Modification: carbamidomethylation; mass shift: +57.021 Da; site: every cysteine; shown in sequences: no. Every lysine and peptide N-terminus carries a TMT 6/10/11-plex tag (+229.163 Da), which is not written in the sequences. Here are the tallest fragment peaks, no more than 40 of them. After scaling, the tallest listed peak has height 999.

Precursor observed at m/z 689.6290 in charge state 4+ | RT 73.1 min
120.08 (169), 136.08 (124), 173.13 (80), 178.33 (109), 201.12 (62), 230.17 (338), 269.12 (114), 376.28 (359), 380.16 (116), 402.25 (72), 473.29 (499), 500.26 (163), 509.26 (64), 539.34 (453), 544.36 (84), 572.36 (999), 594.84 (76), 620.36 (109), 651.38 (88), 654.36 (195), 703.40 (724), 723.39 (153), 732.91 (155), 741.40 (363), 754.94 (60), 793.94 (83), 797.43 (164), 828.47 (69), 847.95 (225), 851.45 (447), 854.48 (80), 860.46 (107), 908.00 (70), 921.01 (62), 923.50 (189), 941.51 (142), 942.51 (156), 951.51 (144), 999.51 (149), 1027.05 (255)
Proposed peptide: ATAVMPDGQFKD[Dehydrated]ISLSDYK (confidence 85%)
Mods: dehydration on D12; Chemical formula: C116[13C]12H202N25[15N]3O36S; Calculated mass: 2754.4871 Da; Error: -0.1 ppm; Intensity explained: 80%; Bond coverage: 14 of 18; Protein: Peroxiredoxin-1 (PRDX1, Q06830); Position in protein: 17-35; Protein's organism: Homo sapiens; Neutral mass: 2754.487 Da
Annotated peaks: 120.08 immonium F; 136.08 immonium Y; 173.13 int. IS-CO; 201.12 int. IS; 230.17 tag ion; 376.28 y1; 402.25 b2; 473.29 b3; 539.34 y2; 544.36 a4; 572.36 b4; 654.36 y3; 703.40 b5; 723.39 y4-H2O; 741.40 y4; 754.94 y9++; 793.94 b11-H2O++; 828.47 y10++; 851.45 b12++; 854.48 y5; 908.00 b13++; 921.01 y12++; 923.50 y6-H2O; 941.51 y6; 942.51 b14-H2O++; 951.51 b14++; 1027.05 y14++

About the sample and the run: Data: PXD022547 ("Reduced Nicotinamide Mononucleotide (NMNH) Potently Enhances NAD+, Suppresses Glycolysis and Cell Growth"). Sample origin: Homo sapiens. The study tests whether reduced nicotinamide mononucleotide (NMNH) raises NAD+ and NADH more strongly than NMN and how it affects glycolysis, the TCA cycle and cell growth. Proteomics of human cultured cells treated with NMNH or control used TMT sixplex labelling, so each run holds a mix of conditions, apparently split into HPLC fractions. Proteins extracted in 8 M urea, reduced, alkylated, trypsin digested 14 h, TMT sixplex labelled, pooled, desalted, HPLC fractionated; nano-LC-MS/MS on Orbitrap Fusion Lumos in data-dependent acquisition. Conditions of this sample: material: cultured cells. Enzyme used for proteolysis: trypsin. How were the spectra acquired? On Orbitrap Fusion Lumos, using HCD.